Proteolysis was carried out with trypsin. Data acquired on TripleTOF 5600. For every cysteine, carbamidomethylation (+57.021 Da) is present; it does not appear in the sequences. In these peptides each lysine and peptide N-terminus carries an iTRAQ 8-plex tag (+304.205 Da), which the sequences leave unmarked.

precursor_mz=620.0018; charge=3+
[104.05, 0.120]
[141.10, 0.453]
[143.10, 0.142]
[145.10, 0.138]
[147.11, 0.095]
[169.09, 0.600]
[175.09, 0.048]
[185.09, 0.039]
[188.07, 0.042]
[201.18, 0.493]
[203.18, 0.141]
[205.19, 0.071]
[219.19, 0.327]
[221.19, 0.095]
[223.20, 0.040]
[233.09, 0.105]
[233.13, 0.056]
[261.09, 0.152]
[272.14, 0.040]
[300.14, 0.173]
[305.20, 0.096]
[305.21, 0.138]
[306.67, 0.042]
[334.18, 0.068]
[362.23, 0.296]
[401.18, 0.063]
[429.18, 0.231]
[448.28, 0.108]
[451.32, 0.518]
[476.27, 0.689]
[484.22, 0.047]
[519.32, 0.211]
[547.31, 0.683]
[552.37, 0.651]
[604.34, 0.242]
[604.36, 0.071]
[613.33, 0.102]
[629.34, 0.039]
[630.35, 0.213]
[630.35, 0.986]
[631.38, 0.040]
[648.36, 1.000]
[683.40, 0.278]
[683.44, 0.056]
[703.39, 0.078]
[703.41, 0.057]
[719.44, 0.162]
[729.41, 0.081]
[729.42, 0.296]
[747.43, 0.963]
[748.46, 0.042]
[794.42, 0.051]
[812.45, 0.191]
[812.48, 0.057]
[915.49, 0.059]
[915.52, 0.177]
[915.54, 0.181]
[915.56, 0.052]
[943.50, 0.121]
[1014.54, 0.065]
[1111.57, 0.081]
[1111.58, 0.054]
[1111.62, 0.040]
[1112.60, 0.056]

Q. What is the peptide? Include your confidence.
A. GNATVPAMEMTK
P(correct): 99%

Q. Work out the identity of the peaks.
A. 451.32 = y1+ | 552.37 = y2+ | 683.40 = y3+ | 812.45 = y4+ | 943.50 = y5+ | 1014.54 = y6+ | 1111.57 = y7+ | 362.23 = b1+ | 476.27 = b2+ | 547.31 = b3+ | 648.36 = b4+ | 747.43 = b5+ | 915.52 = b7+ | 794.42 = y4-H2O+ | 630.35 = b4-H2O+ | 729.42 = b5-H2O+ | 448.28 = a2+ | 519.32 = a3+ | 719.44 = a5+ | 233.09 = internal MT | 261.09 = internal ME | 300.14 = internal PAM | 429.18 = internal PAME | 104.05 = immonium M

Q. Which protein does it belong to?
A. 5-methyltetrahydropteroyltriglutamate--homocysteine S-methyltransferase (Ahy_B06g084100, A0A444YR86), residues 137 to 148 (shared; other genes: 1).

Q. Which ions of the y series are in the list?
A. y1, y2, y3, y4, y5, y6 and y7.

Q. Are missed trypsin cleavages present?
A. Count: 0.